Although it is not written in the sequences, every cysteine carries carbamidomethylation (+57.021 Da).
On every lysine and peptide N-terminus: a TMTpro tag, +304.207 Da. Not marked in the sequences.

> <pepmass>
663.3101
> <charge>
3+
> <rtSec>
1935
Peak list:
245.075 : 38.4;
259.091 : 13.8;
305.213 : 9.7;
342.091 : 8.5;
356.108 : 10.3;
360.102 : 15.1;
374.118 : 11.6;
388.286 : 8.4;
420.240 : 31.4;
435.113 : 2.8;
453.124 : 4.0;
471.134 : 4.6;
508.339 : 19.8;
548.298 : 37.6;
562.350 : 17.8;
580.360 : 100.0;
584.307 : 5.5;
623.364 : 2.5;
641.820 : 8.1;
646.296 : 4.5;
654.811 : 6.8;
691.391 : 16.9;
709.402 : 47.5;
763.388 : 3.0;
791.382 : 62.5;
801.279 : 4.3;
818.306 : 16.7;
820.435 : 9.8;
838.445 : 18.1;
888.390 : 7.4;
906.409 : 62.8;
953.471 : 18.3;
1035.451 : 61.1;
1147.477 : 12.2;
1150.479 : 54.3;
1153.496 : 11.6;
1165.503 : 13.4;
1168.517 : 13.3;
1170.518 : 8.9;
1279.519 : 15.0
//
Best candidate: DQDQDEDEEEK
Confidence: very high, 99%
Modifications: only the fixed ones
Molecular formula: C68[13C]14H128N16[15N]4O36
Calculated monoisotopic mass: 1986.9151 Da
Error: -3.3 ppm
Order not shown by the fragments: D3-Q4, E10-K11
Fragment annotation:
580.360,y2
709.402,y3
838.445,y4
953.471,y5
420.240,b1
548.298,b2
791.382,b4
906.409,b5
1035.451,b6
1150.479,b7
1279.519,b8
562.350,y2-H2O
691.391,y3-H2O
820.435,y4-H2O
646.296,b3-NH3
763.388,a4
245.075,internal-DE
259.091,internal-EE
342.091,internal-DED-H2O
356.108,internal-EDE-H2O
360.102,internal-DED
374.118,internal-EDE
305.213,intact tag

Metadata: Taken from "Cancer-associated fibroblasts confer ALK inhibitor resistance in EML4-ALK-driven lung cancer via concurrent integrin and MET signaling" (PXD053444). In terms of species, the sample is from Homo sapiens. The study asks how cancer-associated fibroblasts make EML4-ALK-driven non-small cell lung cancer cells resistant to ALK kinase inhibitors. Cell-type-specific labelling with amino acid precursors (CTAP) was combined with TMTpro 16-plex expression proteomics to compare cancer cells in monoculture and in coculture with fibroblasts, treated with vehicle (DMSO) or an ALK inhibitor, with 4 replicates each. All runs here are high-pH fractions of one multiplexed pool. Sample details: run type: fraction series; extract: whole proteome (no phospho-enrichment); tmt channels: vehicle (DMSO) or ALK inhibitor (AL1), monoculture or coculture with fibroblasts, 4 replicates each; fraction: 19. The proteins were cleaved with trypsin. The experiment used Q Exactive as its mass spectrometer.